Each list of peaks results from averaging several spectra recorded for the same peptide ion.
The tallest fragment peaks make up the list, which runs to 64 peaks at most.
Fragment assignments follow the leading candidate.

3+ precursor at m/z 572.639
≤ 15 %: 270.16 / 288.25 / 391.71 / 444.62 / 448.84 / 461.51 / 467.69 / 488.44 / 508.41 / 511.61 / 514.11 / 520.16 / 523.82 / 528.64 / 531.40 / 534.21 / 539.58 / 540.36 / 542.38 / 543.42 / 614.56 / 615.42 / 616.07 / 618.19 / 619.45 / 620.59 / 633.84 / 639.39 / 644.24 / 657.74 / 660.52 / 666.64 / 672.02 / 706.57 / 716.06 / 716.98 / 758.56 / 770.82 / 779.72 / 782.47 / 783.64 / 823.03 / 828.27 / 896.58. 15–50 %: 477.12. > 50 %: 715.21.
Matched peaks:
619.45 y5+
782.47 y6+
666.64 y11++
715.21 y12++
477.12 y12+++
779.72 y13++
270.16 b3-H2O+
620.59 y5+ iso1
783.64 y6+ iso1
Candidate sequences:
1. ASEPPKPLNYMDILK - 0.99
Mods: none; Elemental formula: C78H126N18O23S; Share of listed intensity explained: 67%

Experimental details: The biological source of the sample is Plasmodium falciparum. The data were collected using CID fragmentation. Fragment masses are of low resolution, good to about 0.5 m/z.